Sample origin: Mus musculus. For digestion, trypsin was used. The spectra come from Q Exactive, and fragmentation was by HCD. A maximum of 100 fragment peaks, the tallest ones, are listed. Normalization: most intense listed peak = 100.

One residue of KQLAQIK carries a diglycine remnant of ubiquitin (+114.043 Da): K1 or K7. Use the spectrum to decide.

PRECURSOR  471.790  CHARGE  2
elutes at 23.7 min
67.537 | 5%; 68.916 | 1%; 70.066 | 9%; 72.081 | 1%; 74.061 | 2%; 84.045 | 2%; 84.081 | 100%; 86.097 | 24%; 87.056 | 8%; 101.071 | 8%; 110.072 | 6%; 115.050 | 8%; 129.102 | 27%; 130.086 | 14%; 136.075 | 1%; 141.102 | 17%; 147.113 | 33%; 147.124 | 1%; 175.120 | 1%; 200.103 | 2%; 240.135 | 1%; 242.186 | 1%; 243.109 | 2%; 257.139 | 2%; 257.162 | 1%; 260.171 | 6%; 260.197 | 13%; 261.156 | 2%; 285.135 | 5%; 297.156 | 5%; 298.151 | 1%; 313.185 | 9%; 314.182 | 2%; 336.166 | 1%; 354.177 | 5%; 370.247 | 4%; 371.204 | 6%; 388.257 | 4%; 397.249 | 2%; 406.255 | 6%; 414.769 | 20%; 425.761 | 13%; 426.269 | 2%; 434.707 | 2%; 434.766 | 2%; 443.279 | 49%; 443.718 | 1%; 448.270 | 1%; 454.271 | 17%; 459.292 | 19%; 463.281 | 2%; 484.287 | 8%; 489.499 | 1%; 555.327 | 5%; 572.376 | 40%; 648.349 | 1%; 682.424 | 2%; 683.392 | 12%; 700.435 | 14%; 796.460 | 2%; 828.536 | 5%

The modification is assigned to K1: K[GG]QLAQIK. On the basis of y1 at 147.113, y4 at 459.292 and y5 at 572.376, the site that fits is K1, not K7.

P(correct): 0.99
Ions assigned:
Q-NH3 immonium 84.045
K-NH3 immonium 84.081
L/I immonium 86.097
Q immonium 101.071
y1-H2O 129.102
y1-NH3 130.086
y1 147.113
y2-H2O 242.186
y2 260.197
int QLA 313.185
b2-NH3 354.177
y3-H2O 370.247
b2 371.204
y3 388.257
int LAQI 426.269
y4 459.292
precursor-NH3 2+ 463.281
b3 484.287
b4 555.327
y5 572.376
y6 700.435
b6 796.460